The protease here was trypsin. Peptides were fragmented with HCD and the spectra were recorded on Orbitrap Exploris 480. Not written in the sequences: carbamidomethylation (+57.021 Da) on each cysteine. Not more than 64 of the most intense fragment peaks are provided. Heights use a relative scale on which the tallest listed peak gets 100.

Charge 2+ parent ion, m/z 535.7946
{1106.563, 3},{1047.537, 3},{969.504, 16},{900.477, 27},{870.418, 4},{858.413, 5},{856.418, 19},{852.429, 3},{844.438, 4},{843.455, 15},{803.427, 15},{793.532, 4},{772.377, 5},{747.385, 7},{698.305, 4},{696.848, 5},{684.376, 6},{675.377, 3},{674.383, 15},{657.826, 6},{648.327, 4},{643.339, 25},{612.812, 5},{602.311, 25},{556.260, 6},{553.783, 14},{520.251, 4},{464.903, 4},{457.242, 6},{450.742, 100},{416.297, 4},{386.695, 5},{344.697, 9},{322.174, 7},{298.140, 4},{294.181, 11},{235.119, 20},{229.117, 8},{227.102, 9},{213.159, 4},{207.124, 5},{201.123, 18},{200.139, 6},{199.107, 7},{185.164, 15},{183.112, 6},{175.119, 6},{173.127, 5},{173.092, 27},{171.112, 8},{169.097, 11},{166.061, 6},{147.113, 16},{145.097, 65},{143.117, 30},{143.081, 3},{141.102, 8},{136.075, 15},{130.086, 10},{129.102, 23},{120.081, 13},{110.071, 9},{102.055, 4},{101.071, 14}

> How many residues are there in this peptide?
9 amino acid residues.

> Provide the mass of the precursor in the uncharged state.
Mass (neutral) 1069.575 Da, computed as (m/z − 1.00728) × 2.

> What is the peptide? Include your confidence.
GIPEEELRK [high, 99%]

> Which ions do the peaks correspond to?
147.113 (y1), 416.297 (y3), 674.383 (y5), 803.427 (y6), 900.477 (y7), 450.742 (y7++), 171.112 (b2), 129.102 (y1-H2O), 130.086 (y1-NH3), 143.117 (a2), 102.055 (imm E)

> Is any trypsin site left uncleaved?
The peptide has 1, after R8.

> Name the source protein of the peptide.
Fructose-bisphosphate aldolase (BT_1691, Q8A734, Bacteroides thetaiotaomicron), residues 259 to 267; the same sequence is also encoded elsewhere (other genes: 10).

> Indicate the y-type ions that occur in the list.
y1, y3, y5, y6 and y7.

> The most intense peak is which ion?
The peak at m/z 450.742 is the ion y7++, which here means the last 7 residues (PEEELRK), charge 2+.